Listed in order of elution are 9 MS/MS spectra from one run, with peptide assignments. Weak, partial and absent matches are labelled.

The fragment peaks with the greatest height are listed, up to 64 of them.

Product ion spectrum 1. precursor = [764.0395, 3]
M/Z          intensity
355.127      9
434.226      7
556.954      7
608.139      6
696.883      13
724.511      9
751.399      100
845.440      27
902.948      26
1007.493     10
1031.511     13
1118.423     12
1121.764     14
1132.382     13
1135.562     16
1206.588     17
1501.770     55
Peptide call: VEEQDSTPVVAEDKETVASEK - very likely
Peak identities:
751.40,y14^2
1501.77,y14
845.44,y16^2
902.95,y17^2
1206.59,y11
1135.56,y10
1031.51,y19^2
434.23,y4

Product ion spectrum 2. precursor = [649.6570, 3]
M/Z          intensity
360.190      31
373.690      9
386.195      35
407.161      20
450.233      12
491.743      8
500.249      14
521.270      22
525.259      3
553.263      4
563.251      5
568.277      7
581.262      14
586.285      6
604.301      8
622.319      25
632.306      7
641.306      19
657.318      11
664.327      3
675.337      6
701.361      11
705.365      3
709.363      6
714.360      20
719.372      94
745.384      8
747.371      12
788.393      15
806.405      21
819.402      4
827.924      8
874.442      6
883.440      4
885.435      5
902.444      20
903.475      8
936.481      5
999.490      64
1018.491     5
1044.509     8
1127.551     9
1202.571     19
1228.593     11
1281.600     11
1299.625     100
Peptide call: YENLKPPSS(fo)PSPTASSTR - likely; YENLKPPS(fo)SPSPTASSTR - long shot
Peak identities (top candidate):
1299.63,y13
719.37,y7
360.19,y7^2
622.32,y6
521.27,y5
806.41,y8
407.16,b3
714.36,y14^2
641.31,y13-18^2
1202.57,y12
788.39,y8-18
581.26,PPSS(fo)PS internal
450.23,y4
701.36,y7-18
1228.59,b11
1044.51,b9
827.92,y16^2
1018.49,y10
883.44,y17-18^2
553.26,y11^2
705.37,y14-18^2

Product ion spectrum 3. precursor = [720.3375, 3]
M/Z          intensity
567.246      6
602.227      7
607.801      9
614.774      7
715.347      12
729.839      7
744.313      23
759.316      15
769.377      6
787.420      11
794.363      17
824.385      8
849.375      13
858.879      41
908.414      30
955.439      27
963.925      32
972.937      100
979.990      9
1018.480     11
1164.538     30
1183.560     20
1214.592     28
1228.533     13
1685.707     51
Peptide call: TIEVEEDEPVKEGEEGEP(ox)K - long shot
Peak identities:
972.94,y17^2
858.88,y15^2
963.93,y17-18^2
908.41,y16^2
1214.59,y11
744.31,y7-17
794.36,y14^2
1018.48,y9
607.80,y11^2
729.84,y13^2

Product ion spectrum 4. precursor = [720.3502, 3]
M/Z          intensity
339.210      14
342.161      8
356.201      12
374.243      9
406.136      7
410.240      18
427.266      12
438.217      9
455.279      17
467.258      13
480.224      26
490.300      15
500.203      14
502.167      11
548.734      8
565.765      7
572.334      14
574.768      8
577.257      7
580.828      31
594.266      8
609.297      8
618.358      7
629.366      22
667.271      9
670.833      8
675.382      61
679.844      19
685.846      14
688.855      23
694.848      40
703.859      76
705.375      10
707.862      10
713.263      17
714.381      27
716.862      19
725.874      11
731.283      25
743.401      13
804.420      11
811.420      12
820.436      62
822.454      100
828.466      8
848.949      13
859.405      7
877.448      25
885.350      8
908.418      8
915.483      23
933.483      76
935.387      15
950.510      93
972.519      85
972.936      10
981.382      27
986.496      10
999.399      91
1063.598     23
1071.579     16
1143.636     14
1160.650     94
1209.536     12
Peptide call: SGGGM(ox)GGPGGPGNPLQFGQSK(cam)AK - likely; SGGGM(ox)GGPGGPGNPLQFGQSKAK(cam) - long shot
Peak identities (top candidate):
822.45,y7
1160.65,y10
950.51,y8
999.40,b13
933.48,y8-17
820.44,y16^2
675.38,y6
580.83,y10^2
981.38,b13-18
480.22,PGGPGN internal
877.45,y18^2
731.28,b10
1063.60,y9
713.26,b10-18
490.30,y4
1143.64,y10-17
848.95,y17^2
743.40,y14^2
1209.54,b15
811.42,y16-18^2
502.17,b7-18
885.35,b12
406.14,b5
618.36,y5

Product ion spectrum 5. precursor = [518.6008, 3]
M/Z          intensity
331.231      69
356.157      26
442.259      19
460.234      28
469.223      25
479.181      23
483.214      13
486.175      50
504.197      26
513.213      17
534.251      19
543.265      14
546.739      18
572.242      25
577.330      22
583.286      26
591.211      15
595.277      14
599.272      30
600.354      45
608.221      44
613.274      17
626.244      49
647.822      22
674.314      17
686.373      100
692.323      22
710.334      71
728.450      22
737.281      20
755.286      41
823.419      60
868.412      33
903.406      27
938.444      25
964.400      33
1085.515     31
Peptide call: IQGAVFDLPEEIAK + an aluminium ion in place of three protons (+23.958 Da) (site open) - toss-up
Peak identities:
710.33,y6
331.23,y3
823.42,y7
1085.52,y9
938.44,y8
692.32,y6-18
647.82,y12-18^2
534.25,y9-18^2
613.27,y5
595.28,y5-18
543.27,y9^2

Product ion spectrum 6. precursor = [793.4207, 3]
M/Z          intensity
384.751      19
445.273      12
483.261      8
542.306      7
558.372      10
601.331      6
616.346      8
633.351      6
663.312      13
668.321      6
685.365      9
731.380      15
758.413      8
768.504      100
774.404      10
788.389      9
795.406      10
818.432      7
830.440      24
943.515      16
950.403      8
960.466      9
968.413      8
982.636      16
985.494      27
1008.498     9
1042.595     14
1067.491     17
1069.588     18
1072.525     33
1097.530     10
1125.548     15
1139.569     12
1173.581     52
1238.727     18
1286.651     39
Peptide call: DAGFETM(ox)TVVQEATLPIILQGK as its M+1 isotope - very likely
Peak identities:
768.50,y7
384.75,y7^2
1067.49,b10
982.64,y9
445.27,y4
558.37,y5
950.40,b9-18
968.41,b9

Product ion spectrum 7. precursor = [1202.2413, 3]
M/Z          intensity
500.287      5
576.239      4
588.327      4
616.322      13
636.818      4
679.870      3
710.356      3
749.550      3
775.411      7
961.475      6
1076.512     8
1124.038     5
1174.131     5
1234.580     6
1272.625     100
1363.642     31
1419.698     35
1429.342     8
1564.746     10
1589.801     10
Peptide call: KAESSLPGYEEATPM(ox)VFC(cam)GLFPVDADQFPDLR as its M+2 isotope - likely; KAESSLPGYEEATP(ox)MVFC(cam)GLFPVDADQFPDLR as its M+2 isotope - long shot
Peak identities (top candidate):
1272.63,y11
1419.70,y12
1363.64,b13
1589.80,y14
1076.51,y9
775.41,y6
961.48,y8
500.29,y4
636.82,y11^2
710.36,y12^2

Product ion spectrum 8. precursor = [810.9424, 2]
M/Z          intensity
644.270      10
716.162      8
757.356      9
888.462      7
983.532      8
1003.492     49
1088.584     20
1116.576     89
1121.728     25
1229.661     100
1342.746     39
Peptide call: LFVLDYHDLLLPY - very likely
Peak identities:
1229.66,b10
1116.58,b9
1003.49,b8
1342.75,b11
1088.58,a9
888.46,b7

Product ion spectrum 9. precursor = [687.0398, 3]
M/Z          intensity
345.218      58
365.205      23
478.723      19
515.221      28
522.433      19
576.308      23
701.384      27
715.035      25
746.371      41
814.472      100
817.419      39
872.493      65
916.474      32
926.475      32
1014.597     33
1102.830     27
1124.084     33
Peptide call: LAVGFEEAVESILENLPTK - very likely
Peak identities:
814.47,y7
345.22,y3
746.37,b7
817.42,b8
1014.60,y9
916.47,b9
701.38,y6

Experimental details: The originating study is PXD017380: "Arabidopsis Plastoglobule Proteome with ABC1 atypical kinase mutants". Biological source: Arabidopsis thaliana. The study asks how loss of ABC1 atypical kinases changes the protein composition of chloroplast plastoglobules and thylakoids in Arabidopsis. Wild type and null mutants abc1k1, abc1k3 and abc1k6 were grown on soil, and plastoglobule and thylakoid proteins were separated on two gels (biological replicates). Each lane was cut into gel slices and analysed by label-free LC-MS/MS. Sample conditions: strain: Col-0; time: 2.5 weeks growth; medium: soil, 16 hour photoperiod. Proteins were cut into peptides with trypsin. What were the spectra measured on? Q Exactive.